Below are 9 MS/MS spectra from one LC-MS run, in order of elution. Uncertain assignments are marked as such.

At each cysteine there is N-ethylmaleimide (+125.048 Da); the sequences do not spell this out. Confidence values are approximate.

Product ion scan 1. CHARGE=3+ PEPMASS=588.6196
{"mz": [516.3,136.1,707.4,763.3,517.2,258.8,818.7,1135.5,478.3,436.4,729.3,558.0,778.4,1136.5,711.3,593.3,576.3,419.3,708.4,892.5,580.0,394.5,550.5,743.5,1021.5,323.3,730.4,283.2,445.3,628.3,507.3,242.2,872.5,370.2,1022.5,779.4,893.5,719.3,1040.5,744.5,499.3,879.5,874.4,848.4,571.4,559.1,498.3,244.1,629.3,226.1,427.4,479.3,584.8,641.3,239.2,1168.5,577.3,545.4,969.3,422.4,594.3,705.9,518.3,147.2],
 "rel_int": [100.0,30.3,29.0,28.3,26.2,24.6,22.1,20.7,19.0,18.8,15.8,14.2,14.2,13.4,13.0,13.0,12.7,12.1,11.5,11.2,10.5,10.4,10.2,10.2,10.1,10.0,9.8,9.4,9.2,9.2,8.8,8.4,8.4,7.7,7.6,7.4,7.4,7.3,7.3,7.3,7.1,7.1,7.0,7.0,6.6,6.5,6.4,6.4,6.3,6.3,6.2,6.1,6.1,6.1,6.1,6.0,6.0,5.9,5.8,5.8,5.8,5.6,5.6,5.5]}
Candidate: unassigned

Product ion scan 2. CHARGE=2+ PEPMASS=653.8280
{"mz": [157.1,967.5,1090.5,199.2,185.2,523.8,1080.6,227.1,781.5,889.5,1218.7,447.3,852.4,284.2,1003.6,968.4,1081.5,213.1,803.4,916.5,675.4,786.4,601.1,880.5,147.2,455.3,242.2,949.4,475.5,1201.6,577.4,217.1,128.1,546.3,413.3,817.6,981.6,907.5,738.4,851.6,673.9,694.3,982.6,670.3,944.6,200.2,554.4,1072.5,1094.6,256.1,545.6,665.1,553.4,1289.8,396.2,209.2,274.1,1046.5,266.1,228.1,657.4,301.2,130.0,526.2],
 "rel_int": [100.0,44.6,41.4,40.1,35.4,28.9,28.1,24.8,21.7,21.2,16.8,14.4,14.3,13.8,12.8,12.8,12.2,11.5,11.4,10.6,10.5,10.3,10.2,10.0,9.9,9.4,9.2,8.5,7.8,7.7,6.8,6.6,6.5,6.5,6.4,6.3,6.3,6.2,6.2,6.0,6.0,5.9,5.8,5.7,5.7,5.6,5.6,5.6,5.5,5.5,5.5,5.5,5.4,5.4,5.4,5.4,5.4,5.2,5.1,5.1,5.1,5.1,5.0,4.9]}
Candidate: [Acetyl]-ALLDASETTSTR
P(correct): 0.75
Labelled peaks:
694.3 → y(6)
781.5 → y(7)
852.4 → y(8)
967.5 → y(9)
1080.6 → y(10)
227.1 → b(2)
455.3 → b(4)
526.2 → b(5)
944.6 → b(9)
157.1 → y(1)-H2O
447.3 → y(4)-NH3
949.4 → y(9)-H2O
209.2 → b(2)-H2O
199.2 → a(2)
916.5 → a(9)
1003.6 → a(10)
968.4 → y(9) 13C
1081.5 → y(10) 13C

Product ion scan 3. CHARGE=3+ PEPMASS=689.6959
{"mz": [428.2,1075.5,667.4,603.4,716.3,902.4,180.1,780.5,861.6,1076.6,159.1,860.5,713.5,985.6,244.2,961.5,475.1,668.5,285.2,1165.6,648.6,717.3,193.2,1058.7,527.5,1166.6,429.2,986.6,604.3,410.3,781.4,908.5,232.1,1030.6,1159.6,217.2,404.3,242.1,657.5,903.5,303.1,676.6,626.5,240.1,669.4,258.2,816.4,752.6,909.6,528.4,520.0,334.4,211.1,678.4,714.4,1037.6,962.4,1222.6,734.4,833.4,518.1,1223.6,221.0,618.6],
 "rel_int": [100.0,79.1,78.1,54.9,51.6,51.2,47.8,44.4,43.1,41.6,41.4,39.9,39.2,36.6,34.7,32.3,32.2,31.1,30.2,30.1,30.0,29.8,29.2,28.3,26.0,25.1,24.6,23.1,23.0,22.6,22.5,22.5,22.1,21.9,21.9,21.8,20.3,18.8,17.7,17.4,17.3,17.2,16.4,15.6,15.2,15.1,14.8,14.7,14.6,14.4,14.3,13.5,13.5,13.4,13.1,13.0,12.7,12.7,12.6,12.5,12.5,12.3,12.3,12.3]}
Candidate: RPSAALALQEQWLQAGN[Deamidated]GR
P(correct): 0.95
Labelled peaks:
232.1 → y(2)
404.3 → y(4)
475.1 → y(5)
603.4 → y(6)
716.3 → y(7)
902.4 → y(8)
1030.6 → y(9)
1159.6 → y(10)
242.1 → b(5) 2+
667.4 → b(7)
334.4 → b(7) 2+
780.5 → b(8)
908.5 → b(9)
1037.6 → b(10)
1165.6 → b(11)
676.6 → b(12) 2+
159.1 → W immonium
604.3 → y(6) 13C
668.5 → b(7) 13C
717.3 → y(7) 13C
781.4 → b(8) 13C
903.5 → y(8) 13C
909.6 → b(9) 13C
1166.6 → b(11) 13C

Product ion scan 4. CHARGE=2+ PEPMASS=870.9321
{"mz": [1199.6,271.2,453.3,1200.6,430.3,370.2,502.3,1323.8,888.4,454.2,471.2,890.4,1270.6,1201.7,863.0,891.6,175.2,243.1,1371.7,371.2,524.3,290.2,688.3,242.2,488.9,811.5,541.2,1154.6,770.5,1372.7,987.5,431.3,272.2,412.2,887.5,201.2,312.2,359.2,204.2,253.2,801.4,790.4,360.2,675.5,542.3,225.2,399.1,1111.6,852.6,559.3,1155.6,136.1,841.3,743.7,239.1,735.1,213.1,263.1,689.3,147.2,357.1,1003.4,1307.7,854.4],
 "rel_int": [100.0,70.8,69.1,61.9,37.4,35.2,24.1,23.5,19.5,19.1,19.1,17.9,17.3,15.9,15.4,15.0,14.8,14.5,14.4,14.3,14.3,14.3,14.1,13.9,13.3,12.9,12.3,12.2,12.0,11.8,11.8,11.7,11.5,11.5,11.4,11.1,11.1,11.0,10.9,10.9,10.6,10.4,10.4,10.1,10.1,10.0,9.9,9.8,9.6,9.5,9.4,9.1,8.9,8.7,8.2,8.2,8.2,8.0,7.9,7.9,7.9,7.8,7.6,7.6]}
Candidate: [Acetyl]-IDVTAPDVSIEEPEGK
P(correct): 0.85
Labelled peaks:
147.2 → y(1)
204.2 → y(2)
430.3 → y(4)
559.3 → y(5)
688.3 → y(6)
801.4 → y(7)
888.4 → y(8)
987.5 → y(9)
1199.6 → y(11)
1270.6 → y(12)
1371.7 → y(13)
271.2 → b(2)
370.2 → b(3)
471.2 → b(4)
412.2 → y(4)-H2O
253.2 → b(2)-H2O
453.3 → b(4)-H2O
524.3 → b(5)-H2O
243.1 → a(2)
1154.6 → a(11)
431.3 → y(4) 13C
454.2 → b(4)-H2O 13C
689.3 → y(6) 13C
1200.6 → y(11) 13C
1372.7 → y(13) 13C

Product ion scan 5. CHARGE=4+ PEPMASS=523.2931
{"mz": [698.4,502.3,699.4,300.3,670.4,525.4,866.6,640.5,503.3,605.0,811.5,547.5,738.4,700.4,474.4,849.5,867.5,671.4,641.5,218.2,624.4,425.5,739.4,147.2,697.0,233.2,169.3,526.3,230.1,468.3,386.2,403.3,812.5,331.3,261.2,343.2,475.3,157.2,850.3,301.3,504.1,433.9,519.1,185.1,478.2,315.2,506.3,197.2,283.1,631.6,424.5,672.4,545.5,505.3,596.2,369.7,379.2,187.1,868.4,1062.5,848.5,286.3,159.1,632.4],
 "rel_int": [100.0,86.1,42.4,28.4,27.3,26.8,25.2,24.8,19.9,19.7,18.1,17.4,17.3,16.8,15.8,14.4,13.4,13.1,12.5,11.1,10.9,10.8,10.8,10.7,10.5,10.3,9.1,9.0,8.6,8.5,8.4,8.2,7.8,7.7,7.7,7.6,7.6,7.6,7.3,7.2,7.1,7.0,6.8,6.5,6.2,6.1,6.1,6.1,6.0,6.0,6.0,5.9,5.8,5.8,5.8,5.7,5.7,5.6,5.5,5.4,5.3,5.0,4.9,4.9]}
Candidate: [Acetyl]-RFGVPVIADGGIQNVGHIAK
P(correct): 0.85
Labelled peaks:
147.2 → y(1)
218.2 → y(2)
331.3 → y(3)
468.3 → y(4)
525.4 → y(5)
624.4 → y(6)
738.4 → y(7)
866.6 → y(8)
433.9 → y(8) 2+
605.0 → y(12) 2+
640.5 → y(13) 2+
697.0 → y(14) 2+
403.3 → b(3)
502.3 → b(4)
300.3 → b(5) 2+
698.4 → b(6)
811.5 → b(7)
848.5 → y(8)-H2O
849.5 → y(8)-NH3
386.2 → b(3)-NH3
670.4 → a(6)
547.5 → y(11) 2+ or b(11)-H2O 2+
503.3 → b(4) 13C
526.3 → y(5) 13C
699.4 → b(6) 13C
739.4 → y(7) 13C
812.5 → b(7) 13C
850.3 → y(8)-NH3 13C
867.5 → y(8) 13C

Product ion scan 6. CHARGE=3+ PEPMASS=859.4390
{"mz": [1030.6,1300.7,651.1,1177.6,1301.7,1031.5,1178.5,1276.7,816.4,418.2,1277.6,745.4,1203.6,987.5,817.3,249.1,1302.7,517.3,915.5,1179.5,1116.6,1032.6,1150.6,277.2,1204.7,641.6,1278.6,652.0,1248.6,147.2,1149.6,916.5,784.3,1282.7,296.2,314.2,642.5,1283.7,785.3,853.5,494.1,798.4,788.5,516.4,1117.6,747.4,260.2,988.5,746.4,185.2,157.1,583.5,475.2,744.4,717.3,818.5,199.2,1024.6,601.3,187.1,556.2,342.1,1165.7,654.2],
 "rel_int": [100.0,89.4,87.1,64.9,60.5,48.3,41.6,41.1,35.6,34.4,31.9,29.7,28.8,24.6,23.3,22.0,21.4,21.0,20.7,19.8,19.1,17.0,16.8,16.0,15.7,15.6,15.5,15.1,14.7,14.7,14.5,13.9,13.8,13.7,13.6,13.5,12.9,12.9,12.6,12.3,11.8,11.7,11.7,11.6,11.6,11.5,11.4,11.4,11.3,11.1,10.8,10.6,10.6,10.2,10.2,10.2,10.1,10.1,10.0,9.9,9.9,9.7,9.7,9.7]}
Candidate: [Acetyl]-AYLFAHAVDFVPSEENNLVGTLK
P(correct): 0.80
Labelled peaks:
147.2 → y(1)
260.2 → y(2)
418.2 → y(4)
517.3 → y(5)
744.4 → y(7)
987.5 → y(9)
1116.6 → y(10)
1203.6 → y(11)
1300.7 → y(12)
651.1 → y(12) 2+
277.2 → b(2)
745.4 → b(6)
816.4 → b(7)
915.5 → b(8)
1177.6 → b(10)
1276.7 → b(11)
1282.7 → y(12)-H2O
798.4 → b(7)-H2O
249.1 → a(2)
788.5 → a(7)
1149.6 → a(10)
1030.6 → b(9) or b(18) 2+
853.5 → parent-H2O 3+
746.4 → b(6) 13C
817.3 → b(7) 13C
988.5 → y(9) 13C
1117.6 → y(10) 13C
1178.5 → b(10) 13C
1204.7 → y(11) 13C
1277.6 → b(11) 13C
1283.7 → y(12)-H2O 13C
1301.7 → y(12) 13C

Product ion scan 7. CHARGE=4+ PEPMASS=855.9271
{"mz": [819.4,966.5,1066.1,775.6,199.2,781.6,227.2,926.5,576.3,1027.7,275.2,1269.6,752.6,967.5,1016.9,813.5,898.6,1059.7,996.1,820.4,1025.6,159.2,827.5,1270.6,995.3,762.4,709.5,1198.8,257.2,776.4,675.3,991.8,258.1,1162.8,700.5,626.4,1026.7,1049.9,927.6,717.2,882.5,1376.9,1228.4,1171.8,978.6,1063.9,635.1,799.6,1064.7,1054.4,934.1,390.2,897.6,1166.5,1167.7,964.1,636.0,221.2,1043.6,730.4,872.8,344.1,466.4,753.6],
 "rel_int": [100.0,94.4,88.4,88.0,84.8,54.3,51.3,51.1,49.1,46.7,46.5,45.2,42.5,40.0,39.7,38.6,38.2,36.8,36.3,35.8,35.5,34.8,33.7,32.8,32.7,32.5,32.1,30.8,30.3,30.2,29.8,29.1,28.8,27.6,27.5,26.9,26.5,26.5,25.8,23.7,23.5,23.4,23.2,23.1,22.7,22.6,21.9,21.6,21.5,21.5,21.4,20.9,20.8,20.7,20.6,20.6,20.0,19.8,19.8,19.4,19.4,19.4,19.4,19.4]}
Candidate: [Acetyl]-AIFTGHSAVVEDVAWHLLHESLFGSVADDQK
P(correct): 0.40
Labelled peaks:
275.2 → y(2)
390.2 → y(3)
576.3 → y(5)
675.3 → y(6)
762.4 → y(7)
819.4 → y(8)
966.5 → y(9)
1166.5 → y(11)
717.2 → y(13) 2+
898.6 → y(16) 2+
991.8 → y(17) 2+
1198.8 → y(21) 2+
799.6 → y(21) 3+
1376.9 → y(25) 2+
964.1 → y(26) 3+
1016.9 → y(28) 3+
227.2 → b(2)
827.5 → b(8)
926.5 → b(9)
1025.6 → b(10)
1269.6 → b(12)
813.5 → b(15) 2+
995.3 → b(18) 2+
1063.9 → b(19) 2+
709.5 → b(19) 3+
752.6 → b(20) 3+
1171.8 → b(21) 2+
781.6 → b(21) 3+
1228.4 → b(22) 2+
1049.9 → b(29) 3+
257.2 → y(2)-H2O
1162.8 → b(21)-H2O 2+
199.2 → a(2)
626.4 → b(12)-H2O 2+ or b(17) 3+
159.2 → W immonium
820.4 → y(8) 13C
927.6 → b(9) 13C
967.5 → y(9) 13C
1026.7 → b(10) 13C
1270.6 → b(12) 13C

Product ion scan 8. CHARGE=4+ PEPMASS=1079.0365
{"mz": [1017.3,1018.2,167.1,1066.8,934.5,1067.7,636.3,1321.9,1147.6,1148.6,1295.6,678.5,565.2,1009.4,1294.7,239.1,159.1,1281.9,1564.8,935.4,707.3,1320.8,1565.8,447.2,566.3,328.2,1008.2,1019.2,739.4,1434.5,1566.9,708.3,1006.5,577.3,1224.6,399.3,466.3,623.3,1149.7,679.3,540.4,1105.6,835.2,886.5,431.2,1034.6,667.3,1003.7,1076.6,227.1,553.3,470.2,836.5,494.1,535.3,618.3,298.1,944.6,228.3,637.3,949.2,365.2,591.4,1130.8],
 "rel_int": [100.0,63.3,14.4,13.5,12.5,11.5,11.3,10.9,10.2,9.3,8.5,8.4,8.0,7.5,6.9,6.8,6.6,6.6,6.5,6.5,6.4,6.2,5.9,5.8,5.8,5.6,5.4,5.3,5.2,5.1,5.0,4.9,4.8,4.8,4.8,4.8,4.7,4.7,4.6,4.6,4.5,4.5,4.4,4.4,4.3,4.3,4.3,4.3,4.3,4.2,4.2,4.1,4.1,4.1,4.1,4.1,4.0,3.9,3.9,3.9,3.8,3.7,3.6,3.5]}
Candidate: no peptide assigned

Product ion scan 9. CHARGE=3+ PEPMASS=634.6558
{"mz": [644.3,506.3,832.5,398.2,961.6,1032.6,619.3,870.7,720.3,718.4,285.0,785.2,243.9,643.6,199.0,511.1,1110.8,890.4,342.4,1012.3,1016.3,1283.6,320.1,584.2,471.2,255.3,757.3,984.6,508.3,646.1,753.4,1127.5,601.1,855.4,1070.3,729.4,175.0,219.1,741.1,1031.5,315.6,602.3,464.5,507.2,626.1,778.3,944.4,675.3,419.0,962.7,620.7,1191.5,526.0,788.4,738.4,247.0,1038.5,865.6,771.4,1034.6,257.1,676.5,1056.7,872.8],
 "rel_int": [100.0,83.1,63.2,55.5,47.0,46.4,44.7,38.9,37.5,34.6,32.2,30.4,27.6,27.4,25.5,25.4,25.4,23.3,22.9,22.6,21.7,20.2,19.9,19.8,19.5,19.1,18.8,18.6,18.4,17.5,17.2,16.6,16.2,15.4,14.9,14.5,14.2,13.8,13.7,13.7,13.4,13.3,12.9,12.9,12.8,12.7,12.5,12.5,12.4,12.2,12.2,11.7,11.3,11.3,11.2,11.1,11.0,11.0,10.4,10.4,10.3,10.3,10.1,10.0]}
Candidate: [Acetyl]-LELMDIIAENVLSEDR
P(correct): 0.90
Labelled peaks:
175.0 → y(1)
506.3 → y(4)
619.3 → y(5)
718.4 → y(6)
832.5 → y(7)
961.6 → y(8)
1032.6 → y(9)
285.0 → b(2)
398.2 → b(3)
644.3 → b(5)
757.3 → b(6)
870.7 → b(7)
471.2 → b(8) 2+
1283.6 → b(11)
855.4 → b(15)-H2O 2+
257.1 → a(2)
729.4 → a(6)
507.2 → y(4) 13C
962.7 → y(8) 13C

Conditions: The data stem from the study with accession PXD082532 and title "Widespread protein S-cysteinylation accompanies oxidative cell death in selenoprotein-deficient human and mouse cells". Organisms in this study: Homo sapiens and Mus musculus. Sample conditions: extract: in-gel tryptic digest. Digestion protease: trypsin. The mass spectrometer used was Orbitrap Fusion Lumos, with HCD as the fragmentation method. Fragments were measured at unit resolution, so match them within 0.5 m/z.